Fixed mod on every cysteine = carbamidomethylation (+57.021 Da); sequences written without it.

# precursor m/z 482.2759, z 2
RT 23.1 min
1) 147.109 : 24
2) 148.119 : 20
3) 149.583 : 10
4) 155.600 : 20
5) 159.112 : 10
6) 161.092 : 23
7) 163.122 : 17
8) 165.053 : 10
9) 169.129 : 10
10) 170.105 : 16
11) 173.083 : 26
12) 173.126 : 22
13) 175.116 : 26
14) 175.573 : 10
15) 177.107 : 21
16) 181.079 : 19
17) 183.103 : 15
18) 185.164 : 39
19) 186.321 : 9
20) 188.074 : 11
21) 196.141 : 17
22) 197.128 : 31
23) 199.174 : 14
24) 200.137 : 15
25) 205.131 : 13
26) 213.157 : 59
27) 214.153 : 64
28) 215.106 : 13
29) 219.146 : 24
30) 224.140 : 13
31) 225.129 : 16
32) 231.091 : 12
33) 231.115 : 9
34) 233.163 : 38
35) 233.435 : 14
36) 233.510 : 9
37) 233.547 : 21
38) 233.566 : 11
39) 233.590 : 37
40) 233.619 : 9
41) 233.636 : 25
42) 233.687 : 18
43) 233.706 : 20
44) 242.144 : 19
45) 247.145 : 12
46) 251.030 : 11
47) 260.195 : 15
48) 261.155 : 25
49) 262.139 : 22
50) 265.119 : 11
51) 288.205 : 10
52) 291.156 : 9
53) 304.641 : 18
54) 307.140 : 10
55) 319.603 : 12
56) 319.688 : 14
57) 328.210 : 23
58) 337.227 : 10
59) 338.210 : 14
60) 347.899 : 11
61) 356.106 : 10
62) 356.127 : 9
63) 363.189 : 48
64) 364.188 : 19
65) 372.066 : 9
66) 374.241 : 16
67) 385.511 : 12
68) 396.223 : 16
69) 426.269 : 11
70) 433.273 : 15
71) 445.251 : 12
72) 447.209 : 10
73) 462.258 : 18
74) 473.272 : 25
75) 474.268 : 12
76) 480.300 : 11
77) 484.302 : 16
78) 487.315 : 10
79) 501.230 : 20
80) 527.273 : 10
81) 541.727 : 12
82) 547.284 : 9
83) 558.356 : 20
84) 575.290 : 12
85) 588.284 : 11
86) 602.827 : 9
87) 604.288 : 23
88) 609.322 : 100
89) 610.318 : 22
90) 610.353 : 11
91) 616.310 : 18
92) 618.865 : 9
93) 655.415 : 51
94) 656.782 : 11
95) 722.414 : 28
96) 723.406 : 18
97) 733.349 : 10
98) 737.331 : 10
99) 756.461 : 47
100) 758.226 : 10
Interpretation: QLIFVTDK
How sure: confident, 99%
Modified residues: none; Monoisotopic mass: 962.5437 Da; Mass error: -6.7 ppm; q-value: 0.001; Neutral mass: 962.537 Da; Order not shown by the fragments: Q1-L2, D7-K8
Peak labels: 262.14 -> y2 | 363.19 -> y3 | 462.26 -> y4 | 609.32 -> y5 | 722.41 -> y6 | 224.14 -> b2-H2O | 337.23 -> b3-H2O | 338.21 -> b3-NH3 | 214.15 -> a2 | 473.27 -> precursor-H2O^2

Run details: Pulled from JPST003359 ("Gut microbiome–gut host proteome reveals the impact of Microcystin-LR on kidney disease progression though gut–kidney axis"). Sample details: treatment: no microcystin-LR. The digest was prepared with trypsin.